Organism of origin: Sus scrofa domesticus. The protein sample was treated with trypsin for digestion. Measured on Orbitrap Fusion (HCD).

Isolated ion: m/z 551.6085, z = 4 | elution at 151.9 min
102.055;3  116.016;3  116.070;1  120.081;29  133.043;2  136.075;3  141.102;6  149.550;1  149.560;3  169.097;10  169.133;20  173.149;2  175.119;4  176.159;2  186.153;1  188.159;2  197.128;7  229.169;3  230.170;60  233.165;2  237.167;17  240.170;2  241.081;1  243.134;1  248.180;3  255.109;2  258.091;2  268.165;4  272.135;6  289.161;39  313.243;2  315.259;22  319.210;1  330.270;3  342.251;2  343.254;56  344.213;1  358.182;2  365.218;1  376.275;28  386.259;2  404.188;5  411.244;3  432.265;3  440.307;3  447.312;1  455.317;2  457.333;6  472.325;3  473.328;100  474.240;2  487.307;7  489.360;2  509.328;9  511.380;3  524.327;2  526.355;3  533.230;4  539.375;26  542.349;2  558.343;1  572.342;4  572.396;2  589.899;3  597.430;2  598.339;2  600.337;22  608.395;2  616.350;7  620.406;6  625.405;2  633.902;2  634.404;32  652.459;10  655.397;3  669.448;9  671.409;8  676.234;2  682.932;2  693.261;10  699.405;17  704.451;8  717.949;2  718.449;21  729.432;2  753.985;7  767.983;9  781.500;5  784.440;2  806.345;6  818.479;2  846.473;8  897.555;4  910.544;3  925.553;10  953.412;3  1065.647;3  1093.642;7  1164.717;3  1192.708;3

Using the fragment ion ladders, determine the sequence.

The precursor is at m/z 551.6085, its charge is 4+, and its neutral mass is 2202.405 Da.

Beginning at water plus a proton (19.018), read the y ions from the C-terminus:
y1 376.275: +357.257 = K(+229.16)
y2 473.328: +97.053 = P
y3 572.396: +99.068 = V
y4 669.448: +97.052 = P
Intact peptide (MH+) less the final y ion: 1533.96 = an unassigned stretch

b ions, from the N-terminus, starting at a proton (1.007):
b1 343.254: +342.247 = L/I with the terminal +229.16
b2 440.307: +97.053 = P
b3 539.375: +99.068 = V
b4 652.459: +113.084 = L/I
b5 781.500: +129.041 = E
b6 910.544: +129.044 = E

Given the precursor mass, the b ion at 910.544 and the y ion at 669.448 break bonds that are 624.43 apart: an unassigned stretch

Reading, N- to C-terminus: [+229.1629]-LPVLEE[624.43]PVPK[+229.1629] (unresolved stretches are given as masses). Leu and Ile weigh the same, so both are written L.

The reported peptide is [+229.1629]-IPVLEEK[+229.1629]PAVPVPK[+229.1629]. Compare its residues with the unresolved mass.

624.43 Da is K[+229.1629]PAV, whose residues add up to 624.416.
Peptide mass: 2202.396 Da (calculated).

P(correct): 0.99
Labelled peaks:
ion	m/z
y2	473.33
intact tag	230.17
b1	343.25
b7++	634.40
y1	376.28
b3	539.38
a1	315.26
b9++	718.45
internal PV-CO	169.13
y2++	237.17
internal PA	169.10
b4	652.46
internal PVLEEK[+229.1629]	925.55
y4	669.45
b10++	767.98
internal EEK[+229.1629]	616.35
internal PV	197.13
internal EK[+229.1629]	487.31
internal PA-CO	141.10
b5	781.50
internal PAV	268.17
immonium E	102.06
a3	511.38
b2	440.31
internal K[+229.1629]PA	526.36
b6	910.54
internal EK[+229.1629]PA	655.40
y3	572.40
internal EEK[+229.1629]-H2O	598.34
b7-H2O++	625.41
internal LEEK[+229.1629]	729.43
y2-H2O	455.32
b8++	682.93
internal PAVP	365.22
internal LE	243.13